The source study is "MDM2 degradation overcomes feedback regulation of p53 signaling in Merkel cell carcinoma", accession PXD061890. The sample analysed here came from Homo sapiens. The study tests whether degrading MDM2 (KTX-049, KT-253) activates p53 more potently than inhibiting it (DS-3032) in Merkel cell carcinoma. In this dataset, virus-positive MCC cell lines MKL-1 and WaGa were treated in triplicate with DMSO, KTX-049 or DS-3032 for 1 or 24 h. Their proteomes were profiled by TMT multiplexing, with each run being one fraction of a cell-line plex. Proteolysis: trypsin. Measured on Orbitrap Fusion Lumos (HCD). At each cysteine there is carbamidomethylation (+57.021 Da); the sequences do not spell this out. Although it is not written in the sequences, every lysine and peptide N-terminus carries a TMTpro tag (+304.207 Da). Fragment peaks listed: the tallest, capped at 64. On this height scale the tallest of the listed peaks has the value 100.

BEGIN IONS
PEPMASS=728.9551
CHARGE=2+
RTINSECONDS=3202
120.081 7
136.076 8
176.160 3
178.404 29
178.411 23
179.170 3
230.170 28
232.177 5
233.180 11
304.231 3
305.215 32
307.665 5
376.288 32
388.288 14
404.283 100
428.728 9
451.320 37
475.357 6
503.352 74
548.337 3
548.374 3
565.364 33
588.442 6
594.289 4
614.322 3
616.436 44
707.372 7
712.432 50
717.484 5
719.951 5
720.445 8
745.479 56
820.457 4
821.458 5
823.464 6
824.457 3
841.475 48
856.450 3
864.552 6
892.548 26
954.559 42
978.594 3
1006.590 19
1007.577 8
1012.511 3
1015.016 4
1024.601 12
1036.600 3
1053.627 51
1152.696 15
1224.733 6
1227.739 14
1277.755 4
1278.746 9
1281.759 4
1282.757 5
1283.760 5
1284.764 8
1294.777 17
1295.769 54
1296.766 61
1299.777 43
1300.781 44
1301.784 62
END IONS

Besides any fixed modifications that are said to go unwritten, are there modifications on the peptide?
Negative.

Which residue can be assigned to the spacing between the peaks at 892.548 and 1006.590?
Gap: 114.042 | Match: asparagine (N) | Residue mass: 114.043

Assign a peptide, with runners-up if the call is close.
#1 VVIEFNK | 99%

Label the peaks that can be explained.
mz,ion
120.081,F immonium
305.215,whole tag
376.288,a1
404.283,b1
451.320,y1
475.357,a2
503.352,b2
548.337,y2-NH3
565.364,y2
588.442,a3
616.436,b3
712.432,y3
717.484,a4
719.951,precursor-H2O++
720.445,precursor-NH3++
745.479,b4
823.464,y4-H2O
841.475,y4
864.552,a5
892.548,b5
954.559,y5
978.594,a6
1006.590,b6
1036.600,y6-NH3
1053.627,y6

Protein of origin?
Myosin light chain 6B (MYL6B, P14649), residues 57 to 63.